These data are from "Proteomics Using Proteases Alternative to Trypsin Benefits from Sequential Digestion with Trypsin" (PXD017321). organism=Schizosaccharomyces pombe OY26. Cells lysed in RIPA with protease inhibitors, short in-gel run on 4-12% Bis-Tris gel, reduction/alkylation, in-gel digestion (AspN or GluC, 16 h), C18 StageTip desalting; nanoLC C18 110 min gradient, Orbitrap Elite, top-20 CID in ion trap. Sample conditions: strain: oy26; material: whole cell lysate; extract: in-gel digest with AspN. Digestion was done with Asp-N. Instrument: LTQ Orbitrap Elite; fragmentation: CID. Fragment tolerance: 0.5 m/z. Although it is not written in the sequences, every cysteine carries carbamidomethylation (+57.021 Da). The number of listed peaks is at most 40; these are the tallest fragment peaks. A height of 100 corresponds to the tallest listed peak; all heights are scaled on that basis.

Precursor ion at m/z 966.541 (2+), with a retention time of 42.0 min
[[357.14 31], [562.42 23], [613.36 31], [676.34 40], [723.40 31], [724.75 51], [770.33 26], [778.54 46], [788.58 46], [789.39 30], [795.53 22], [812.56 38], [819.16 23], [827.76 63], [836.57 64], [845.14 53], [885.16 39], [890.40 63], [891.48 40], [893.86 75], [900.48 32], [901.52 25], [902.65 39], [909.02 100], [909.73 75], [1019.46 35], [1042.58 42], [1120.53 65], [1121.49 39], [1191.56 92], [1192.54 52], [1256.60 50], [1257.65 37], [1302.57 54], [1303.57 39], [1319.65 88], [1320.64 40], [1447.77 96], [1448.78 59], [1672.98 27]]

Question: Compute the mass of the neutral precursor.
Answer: Evaluating 2 × (m/z − 1.00728) gives 1931.067 Da.

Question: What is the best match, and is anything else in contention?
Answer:
* DKLKKQATETINTTVNK [99%]

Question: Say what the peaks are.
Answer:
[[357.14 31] b3, [562.42 23] y5, [613.36 31] b5, [676.34 40] y6, [723.40 31] b6-H2O, [724.75 51] none, [770.33 26] none, [778.54 46] none, [788.58 46] y14(2+), [789.39 30] none, [795.53 22] b7-NH3, [812.56 38] b7, [819.16 23] none, [827.76 63] none, [836.57 64] b15(2+), [845.14 53] y15(2+), [885.16 39] none, [890.40 63] y8, [891.48 40] y8 isotope, [893.86 75] none, [900.48 32] none, [901.52 25] none, [902.65 39] none, [909.02 100] y16(2+), [909.73 75] none, [1019.46 35] y9, [1042.58 42] b9, [1120.53 65] y10, [1121.49 39] y10 isotope, [1191.56 92] y11, [1192.54 52] y11 isotope, [1256.60 50] b11, [1257.65 37] b11 isotope, [1302.57 54] none, [1303.57 39] none, [1319.65 88] y12, [1320.64 40] y12 isotope, [1447.77 96] y13, [1448.78 59] y13 isotope, [1672.98 27] none]